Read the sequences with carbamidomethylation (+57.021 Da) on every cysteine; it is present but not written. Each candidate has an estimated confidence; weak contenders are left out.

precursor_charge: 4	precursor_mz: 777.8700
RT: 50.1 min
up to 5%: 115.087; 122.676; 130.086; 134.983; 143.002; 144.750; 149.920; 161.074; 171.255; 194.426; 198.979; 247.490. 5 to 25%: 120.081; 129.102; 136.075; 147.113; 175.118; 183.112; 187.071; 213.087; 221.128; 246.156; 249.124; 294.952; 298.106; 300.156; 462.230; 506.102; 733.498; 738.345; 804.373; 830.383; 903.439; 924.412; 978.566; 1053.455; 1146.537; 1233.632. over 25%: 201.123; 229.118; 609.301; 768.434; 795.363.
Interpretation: LMYAKRAFVHWYVGEGM[Oxidation]EEGEFSEAR
Probability: 0.50
Alternative assignments: LM[Oxidation]YAKRAFVHWYVGEGMEEGEFSEAR, probability 0.40
The fragments leave the site open.
Peak annotations for the first candidate:
* 795.363 = y7
* 609.301 = y5
* 462.230 = y4
* 246.156 = y2
* 924.412 = y8
* 1053.455 = y9
* 738.345 = y6
* 120.081 = imm F
* 136.075 = imm Y
* 175.118 = y1

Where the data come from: Organism: Homo sapiens. Ions fragmented via HCD.